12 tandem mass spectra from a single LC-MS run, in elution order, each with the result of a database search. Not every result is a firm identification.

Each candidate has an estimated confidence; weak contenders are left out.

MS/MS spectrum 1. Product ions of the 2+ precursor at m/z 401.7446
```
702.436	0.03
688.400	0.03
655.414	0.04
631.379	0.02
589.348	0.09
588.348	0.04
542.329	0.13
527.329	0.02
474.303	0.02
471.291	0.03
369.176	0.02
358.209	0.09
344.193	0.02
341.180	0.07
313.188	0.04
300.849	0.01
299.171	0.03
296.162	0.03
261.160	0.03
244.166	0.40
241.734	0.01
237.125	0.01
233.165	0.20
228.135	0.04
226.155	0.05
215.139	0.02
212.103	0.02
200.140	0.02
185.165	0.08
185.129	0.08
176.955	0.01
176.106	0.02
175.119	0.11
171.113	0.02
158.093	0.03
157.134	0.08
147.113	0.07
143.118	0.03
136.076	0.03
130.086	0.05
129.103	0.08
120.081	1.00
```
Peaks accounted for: 120.081 -> immonium F | 129.103 -> y1-H2O | 130.086 -> y1-NH3 | 143.118 -> int. LG-CO | 147.113 -> y1 | 157.134 -> a2 | 171.113 -> int. LG | 185.129 -> b2 | 212.103 -> int. GGP | 226.155 -> y2-H2O | 228.135 -> int. LGG | 233.165 -> int. FL-CO | 244.166 -> y2 | 261.160 -> int. FL | 341.180 -> y4-NH3 | 358.209 -> y4 | 471.291 -> y5
Candidate: LAFLGGPK
P(correct): 70%
Lower-ranked matches: none close

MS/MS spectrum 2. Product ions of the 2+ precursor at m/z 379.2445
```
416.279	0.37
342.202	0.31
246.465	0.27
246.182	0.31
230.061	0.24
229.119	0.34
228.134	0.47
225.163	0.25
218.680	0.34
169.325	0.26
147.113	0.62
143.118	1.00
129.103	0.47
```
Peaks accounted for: nothing assigned
Candidate: unidentified

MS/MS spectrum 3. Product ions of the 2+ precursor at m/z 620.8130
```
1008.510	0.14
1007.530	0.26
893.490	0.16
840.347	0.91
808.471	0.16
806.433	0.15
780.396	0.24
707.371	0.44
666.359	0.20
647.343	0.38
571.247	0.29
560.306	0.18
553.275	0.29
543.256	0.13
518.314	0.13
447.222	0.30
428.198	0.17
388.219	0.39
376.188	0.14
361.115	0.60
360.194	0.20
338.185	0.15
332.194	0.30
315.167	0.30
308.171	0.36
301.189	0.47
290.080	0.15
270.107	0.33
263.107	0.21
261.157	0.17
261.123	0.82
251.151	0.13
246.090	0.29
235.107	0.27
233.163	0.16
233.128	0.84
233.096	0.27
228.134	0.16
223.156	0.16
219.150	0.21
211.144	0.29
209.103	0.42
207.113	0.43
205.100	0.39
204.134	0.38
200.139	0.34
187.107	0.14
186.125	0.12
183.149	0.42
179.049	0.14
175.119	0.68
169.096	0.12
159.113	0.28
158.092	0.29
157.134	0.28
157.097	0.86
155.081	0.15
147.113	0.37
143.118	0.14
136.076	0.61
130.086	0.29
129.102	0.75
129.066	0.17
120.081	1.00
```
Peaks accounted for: 120.081 -> immonium F | 129.102 -> y1-H2O | 130.086 -> y1-NH3 | 136.076 -> immonium Y | 147.113 -> y1 | 186.125 -> y2-H2O | 187.107 -> y2-NH3 | 204.134 -> y2 | 315.167 -> y3-NH3 | 332.194 -> y3 | 360.194 -> int. PYV | 376.188 -> int. FID | 447.222 -> y4 | 560.306 -> y5 | 707.371 -> y6 | 806.433 -> y7
Candidate: SSPYVFIDQGK
P(correct): 98%
Lower-ranked matches: none close
Calculated mass: 1239.6136 Da
Bond coverage: 7 of 10
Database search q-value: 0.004

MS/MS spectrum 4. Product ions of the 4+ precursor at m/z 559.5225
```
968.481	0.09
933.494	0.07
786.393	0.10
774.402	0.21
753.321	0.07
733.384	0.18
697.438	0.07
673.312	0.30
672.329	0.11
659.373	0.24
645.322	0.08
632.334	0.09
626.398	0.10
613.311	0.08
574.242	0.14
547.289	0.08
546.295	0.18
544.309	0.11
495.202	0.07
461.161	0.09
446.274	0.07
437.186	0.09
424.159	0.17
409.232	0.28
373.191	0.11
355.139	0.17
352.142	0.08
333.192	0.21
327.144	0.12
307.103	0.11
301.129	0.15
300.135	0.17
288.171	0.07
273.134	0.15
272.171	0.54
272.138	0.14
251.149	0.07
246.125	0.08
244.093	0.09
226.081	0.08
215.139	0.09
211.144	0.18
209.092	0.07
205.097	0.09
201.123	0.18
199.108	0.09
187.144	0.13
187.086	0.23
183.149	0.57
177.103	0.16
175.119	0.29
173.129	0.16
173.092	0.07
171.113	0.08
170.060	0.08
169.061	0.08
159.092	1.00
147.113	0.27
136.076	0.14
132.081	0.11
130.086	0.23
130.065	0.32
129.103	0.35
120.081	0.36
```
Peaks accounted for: nothing assigned
Candidate: unknown

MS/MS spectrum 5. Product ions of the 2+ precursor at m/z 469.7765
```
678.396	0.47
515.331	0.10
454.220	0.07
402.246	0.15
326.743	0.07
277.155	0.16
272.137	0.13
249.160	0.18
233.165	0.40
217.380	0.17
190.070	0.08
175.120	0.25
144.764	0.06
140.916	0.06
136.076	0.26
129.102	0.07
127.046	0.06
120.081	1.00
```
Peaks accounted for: 120.081 -> immonium F | 136.076 -> immonium Y | 175.120 -> y1 | 233.165 -> a2 | 249.160 -> int. IY-CO | 272.137 -> y2-NH3 | 277.155 -> int. IY | 402.246 -> y3 | 515.331 -> y4 | 678.396 -> y5
Candidate: FIYLINR
P(correct): 85%
Lower-ranked matches: none close
Calculated mass: 937.5385 Da
Bond coverage: 4 of 6
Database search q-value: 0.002

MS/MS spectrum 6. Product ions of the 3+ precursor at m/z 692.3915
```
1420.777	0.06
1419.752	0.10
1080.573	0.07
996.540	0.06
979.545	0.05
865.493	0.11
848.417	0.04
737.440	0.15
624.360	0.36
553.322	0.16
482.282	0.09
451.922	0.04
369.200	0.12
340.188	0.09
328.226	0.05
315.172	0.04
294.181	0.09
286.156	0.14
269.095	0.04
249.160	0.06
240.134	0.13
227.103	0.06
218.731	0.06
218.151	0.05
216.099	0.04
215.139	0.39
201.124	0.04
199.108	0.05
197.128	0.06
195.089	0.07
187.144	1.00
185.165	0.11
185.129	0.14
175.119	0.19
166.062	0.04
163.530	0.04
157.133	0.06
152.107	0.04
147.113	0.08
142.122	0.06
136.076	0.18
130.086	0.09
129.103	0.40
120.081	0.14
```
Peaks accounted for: nothing assigned
Candidate: not identified

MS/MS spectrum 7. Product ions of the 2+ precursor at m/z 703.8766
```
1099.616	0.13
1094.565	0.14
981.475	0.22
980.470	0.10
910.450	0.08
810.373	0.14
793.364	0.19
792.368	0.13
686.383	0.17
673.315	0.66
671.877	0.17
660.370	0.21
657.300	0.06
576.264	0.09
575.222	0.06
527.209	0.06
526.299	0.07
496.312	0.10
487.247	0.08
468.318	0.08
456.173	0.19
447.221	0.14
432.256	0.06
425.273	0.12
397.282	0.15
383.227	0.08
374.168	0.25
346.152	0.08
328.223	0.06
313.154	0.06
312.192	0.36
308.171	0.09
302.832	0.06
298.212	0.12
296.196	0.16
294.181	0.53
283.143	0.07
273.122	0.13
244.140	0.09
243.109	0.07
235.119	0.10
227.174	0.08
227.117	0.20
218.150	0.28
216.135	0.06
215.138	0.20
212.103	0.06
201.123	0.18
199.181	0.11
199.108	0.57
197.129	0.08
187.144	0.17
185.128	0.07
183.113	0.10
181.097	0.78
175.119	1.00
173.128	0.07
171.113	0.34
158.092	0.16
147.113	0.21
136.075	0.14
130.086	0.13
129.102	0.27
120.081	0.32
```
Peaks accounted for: nothing assigned
Candidate: not identified

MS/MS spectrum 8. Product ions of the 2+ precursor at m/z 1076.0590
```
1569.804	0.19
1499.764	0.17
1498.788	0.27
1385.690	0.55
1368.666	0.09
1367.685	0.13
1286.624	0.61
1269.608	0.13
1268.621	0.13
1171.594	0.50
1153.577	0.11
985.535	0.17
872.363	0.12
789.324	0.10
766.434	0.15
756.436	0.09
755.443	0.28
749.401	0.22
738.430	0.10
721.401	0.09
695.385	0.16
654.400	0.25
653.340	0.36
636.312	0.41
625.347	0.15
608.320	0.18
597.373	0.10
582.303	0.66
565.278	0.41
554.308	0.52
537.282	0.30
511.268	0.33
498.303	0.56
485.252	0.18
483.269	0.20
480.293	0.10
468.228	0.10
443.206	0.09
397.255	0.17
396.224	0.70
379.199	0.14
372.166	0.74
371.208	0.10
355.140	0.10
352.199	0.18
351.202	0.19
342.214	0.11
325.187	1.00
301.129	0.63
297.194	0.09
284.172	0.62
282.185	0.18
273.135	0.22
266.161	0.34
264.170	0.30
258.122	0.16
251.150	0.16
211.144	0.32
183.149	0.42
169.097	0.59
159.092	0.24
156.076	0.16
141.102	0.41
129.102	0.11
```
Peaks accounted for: nothing assigned
Candidate: not identified

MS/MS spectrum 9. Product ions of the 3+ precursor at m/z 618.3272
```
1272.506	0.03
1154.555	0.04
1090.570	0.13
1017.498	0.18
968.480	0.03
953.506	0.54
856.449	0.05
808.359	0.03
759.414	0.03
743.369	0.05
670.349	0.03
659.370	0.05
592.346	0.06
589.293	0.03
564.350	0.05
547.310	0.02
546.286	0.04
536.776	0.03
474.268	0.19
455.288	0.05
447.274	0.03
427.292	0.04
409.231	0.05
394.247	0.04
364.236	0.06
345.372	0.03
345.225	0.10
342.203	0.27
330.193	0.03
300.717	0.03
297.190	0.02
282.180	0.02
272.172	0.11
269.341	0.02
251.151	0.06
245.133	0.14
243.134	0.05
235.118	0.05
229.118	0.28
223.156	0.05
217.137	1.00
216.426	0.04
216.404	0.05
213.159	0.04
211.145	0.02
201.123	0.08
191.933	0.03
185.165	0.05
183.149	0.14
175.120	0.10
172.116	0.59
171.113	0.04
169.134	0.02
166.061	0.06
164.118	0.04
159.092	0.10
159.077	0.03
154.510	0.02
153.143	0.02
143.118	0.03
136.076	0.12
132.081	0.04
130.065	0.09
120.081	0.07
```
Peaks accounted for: nothing assigned
Candidate: unassigned

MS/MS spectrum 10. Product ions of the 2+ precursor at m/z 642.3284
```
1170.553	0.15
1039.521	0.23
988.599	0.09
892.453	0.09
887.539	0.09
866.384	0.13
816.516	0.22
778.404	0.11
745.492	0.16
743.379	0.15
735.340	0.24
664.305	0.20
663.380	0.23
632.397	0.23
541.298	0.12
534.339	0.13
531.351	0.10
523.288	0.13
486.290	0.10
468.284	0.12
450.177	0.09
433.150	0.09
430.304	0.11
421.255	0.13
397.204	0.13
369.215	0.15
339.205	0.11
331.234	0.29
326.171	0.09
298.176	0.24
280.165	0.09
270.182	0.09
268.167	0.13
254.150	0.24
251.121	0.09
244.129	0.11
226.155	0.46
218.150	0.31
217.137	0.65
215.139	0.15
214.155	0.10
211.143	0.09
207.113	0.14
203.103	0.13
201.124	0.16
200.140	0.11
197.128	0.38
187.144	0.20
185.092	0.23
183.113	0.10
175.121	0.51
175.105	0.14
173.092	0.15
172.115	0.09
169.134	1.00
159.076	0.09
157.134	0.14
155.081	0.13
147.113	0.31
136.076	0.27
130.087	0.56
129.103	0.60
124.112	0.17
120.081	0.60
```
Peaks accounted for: 120.081 -> immonium F | 175.121 -> y1 | 217.137 -> a2 | 421.255 -> y3 | 534.339 -> y4 | 663.380 -> y5 | 778.404 -> y6 | 892.453 -> y7 | 1039.521 -> y8 | 1170.553 -> y9
Candidate: IMFNDELFVR
P(correct): 98%
Lower-ranked matches: none close
Calculated mass: 1282.6380 Da
Bond coverage: 8 of 9
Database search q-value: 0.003
Another precursor seems to contribute: GKYPVEAVTIMATIC[Carbamidomethyl]DR/3 at m/z 642.00, with 450.177 -> y3 | 664.305 -> y5 | 735.340 -> y6 | 866.384 -> y7

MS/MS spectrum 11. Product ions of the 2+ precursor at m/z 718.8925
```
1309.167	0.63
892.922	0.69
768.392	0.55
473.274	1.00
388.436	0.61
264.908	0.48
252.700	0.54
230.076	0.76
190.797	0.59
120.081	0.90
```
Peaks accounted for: 120.081 -> immonium F | 230.076 -> b2 | 473.274 -> y4
Candidate: NDLLTFLFPQTK
P(correct): 50%
Lower-ranked matches: none close

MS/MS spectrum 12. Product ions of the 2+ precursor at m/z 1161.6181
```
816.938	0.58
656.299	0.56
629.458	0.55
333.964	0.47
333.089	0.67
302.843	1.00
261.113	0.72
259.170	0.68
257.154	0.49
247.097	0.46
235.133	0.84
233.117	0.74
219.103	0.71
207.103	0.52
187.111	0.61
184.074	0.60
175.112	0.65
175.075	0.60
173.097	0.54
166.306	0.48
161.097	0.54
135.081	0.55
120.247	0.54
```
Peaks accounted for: nothing assigned
Candidate: unknown

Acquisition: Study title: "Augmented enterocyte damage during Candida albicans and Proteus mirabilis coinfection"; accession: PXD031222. Species listed for the study: Candida albicans and Proteus mirabilis HI4320. Experimental condition: strain: HI4320; medium: KBM cell culture medium; treatment: none (unconditioned medium); time: 5 h. The protease used was trypsin. For these measurements the instrument was Q Exactive HF.